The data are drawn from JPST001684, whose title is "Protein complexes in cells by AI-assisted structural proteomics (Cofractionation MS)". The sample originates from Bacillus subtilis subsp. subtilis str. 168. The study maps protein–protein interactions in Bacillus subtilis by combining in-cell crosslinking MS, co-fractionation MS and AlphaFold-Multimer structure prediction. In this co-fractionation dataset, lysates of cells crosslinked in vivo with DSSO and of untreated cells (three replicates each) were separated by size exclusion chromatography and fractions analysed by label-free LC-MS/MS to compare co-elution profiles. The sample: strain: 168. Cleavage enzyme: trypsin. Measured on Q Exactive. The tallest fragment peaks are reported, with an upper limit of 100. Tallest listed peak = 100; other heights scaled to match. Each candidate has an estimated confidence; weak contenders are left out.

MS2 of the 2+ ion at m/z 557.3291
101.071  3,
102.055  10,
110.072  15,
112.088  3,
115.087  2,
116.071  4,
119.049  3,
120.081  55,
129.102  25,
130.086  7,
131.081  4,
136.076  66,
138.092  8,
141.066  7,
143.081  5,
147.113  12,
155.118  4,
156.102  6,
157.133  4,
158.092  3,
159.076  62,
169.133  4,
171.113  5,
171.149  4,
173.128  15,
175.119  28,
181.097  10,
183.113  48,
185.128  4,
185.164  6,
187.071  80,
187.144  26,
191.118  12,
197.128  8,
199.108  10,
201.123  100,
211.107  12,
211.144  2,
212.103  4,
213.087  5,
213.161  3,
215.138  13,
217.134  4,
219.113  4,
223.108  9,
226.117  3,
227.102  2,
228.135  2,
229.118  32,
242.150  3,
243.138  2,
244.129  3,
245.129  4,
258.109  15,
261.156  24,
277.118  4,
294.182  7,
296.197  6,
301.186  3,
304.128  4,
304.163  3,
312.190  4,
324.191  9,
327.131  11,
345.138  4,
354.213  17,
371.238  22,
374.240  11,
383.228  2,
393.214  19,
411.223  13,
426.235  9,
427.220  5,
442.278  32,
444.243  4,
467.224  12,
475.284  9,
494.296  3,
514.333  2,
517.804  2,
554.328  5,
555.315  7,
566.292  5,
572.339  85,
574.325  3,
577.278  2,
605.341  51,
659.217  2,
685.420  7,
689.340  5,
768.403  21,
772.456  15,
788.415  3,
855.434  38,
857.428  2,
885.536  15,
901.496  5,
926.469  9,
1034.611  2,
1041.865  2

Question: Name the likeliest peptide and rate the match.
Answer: EVLSIPTLNK
Match confidence: 99%

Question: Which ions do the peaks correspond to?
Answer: {"102.055": "a1", "129.102": "y1-H2O", "130.086": "y1-NH3", "147.113": "y1", "201.123": "a2", "211.107": "b2-H2O", "229.118": "b2", "244.129": "y2-NH3", "261.156": "y2", "294.182": "internal IPT-H2O", "312.190": "internal IPT", "324.191": "b3-H2O", "374.240": "y3", "411.223": "b4-H2O", "426.235": "internal PTLN", "475.284": "y4", "554.328": "y5-H2O", "555.315": "y5-NH3", "572.339": "y5", "685.420": "y6", "772.456": "y7", "885.536": "y8"}

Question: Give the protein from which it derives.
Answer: NAD-dependent malic enzyme 2 (maeA, P45868), residues 37 to 46.

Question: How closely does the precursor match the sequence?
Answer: That is an error of -0.4 ppm, since the calculated m/z is 557.3293.